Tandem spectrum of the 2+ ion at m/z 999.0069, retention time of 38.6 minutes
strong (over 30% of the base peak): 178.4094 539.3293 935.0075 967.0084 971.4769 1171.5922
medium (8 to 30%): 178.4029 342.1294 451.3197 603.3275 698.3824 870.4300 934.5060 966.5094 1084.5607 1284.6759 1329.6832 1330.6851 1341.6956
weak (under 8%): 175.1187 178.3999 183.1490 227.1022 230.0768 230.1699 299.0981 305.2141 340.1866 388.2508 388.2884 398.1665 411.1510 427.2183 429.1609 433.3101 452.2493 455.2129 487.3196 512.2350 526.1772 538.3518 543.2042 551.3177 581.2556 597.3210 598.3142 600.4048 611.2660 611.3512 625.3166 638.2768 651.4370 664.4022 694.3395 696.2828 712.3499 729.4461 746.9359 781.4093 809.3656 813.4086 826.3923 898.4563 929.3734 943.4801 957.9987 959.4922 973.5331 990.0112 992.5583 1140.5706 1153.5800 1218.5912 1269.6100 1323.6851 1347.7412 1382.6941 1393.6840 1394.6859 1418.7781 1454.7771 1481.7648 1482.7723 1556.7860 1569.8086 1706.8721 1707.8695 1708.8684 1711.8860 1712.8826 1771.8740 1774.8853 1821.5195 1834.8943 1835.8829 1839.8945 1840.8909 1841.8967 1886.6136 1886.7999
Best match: NSPEDLGLSLTGDSC[Carbamidomethyl]K[TMTpro]
Assignment confidence: fairly high
Modifications: carbamidomethylation on C15 and a TMTpro tag on K16
Theoretical neutral mass: 1995.9744 Da
Precursor mass error: +12.4 ppm
Share of listed intensity explained: 35%
Bond coverage: 13 of 15
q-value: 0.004
Source protein: TP53-binding protein 1 (TP53BP1, Q12888)
Precursor neutral mass: 1995.999 Da
Fragment assignments: intact tag (305.2141) | internal-PED (342.1294) | b4-NH3 (411.1510) | internal-SPED (429.1609) | y1-H2O (433.3101) | y1 (451.3197) | internal-PEDL (455.2129) | internal-PEDLG (512.2350) | b5-NH3 (526.1772) | b5 (543.2042) | y2 (611.3512) | internal-PEDLGL (625.3166) | b6-H2O (638.2768) | b7-NH3 (696.2828) | y3 (698.3824) | b8-NH3 (809.3656) | y4 (813.4086) | b8 (826.3923) | y5 (870.4300) | y14++ (898.4563) | y6 (971.4769) | y7 (1084.5607) | y8-H2O (1153.5800) | y8 (1171.5922) | y9 (1284.6759) | y10-H2O (1323.6851) | y10 (1341.6956) | y11 (1454.7771) | y12 (1569.8086)

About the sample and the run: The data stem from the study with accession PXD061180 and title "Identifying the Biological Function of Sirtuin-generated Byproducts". The biological source of the sample is Homo sapiens. Conditions of this sample: strain: HCT116; material: cell lysate; extract: soluble fraction after 48-58 °C heat gradient; multiplexed treatments: water control, O-acetyl-ADP-ribose, ADP-ribose, nicotinamide, NAD, AMP (1 mM each). The proteins were cleaved with trypsin. Tandem mass spectra were obtained on Orbitrap Fusion Lumos by means of HCD fragmentation.